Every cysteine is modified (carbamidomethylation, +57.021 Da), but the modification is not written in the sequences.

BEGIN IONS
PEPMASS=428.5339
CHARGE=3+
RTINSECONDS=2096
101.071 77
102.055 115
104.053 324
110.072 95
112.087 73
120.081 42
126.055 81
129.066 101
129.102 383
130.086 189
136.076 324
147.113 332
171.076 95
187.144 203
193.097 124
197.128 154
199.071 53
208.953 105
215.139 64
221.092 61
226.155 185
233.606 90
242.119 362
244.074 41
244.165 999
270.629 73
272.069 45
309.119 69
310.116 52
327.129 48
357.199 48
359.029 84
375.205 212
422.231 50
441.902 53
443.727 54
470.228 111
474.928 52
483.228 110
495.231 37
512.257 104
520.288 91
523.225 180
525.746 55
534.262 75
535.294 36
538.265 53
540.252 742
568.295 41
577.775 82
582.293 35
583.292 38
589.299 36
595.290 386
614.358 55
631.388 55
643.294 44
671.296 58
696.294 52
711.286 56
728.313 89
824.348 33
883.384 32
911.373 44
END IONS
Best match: ESQRGMGYMPK
Chance of being right: 0.99
Modified residues: none; Share of listed intensity explained: 69%; Bond coverage: 8 of 10; Precursor neutral mass: 1282.580 Da
Peaks accounted for: y2 = 244.165, b5-H2O = 540.252, y5 = 595.290, y1-H2O = 129.102, b4-H2O++ = 242.119, y1 = 147.113, immonium M = 104.053, immonium Y = 136.076, y3 = 375.205, y1-NH3 = 130.086, y2-H2O = 226.155, int(GY-CO) = 193.097, a1 = 102.055, y8++ = 470.228, b4-H2O = 483.228, b7-H2O = 728.313, y10++ = 577.775, immonium Q = 101.071, y9++ = 534.262, immonium R-NH3 = 112.087, b5-H2O++ = 270.629, int(GY) = 221.092, b6-H2O = 671.296, y9-NH3++ = 525.746, b2-H2O = 199.071, y4 = 538.265, b3-H2O = 327.129

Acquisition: The sample analysed here came from Homo sapiens. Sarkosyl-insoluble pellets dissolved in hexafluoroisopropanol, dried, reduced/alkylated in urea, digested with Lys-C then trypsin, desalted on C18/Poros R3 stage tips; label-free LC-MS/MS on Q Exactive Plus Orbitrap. Experimental condition: material: brain; extract: sarkosyl-insoluble fraction; method: label-free LC-MS/MS, Q Exactive Plus. Proteolytic enzyme: trypsin. Fragmentation used: HCD.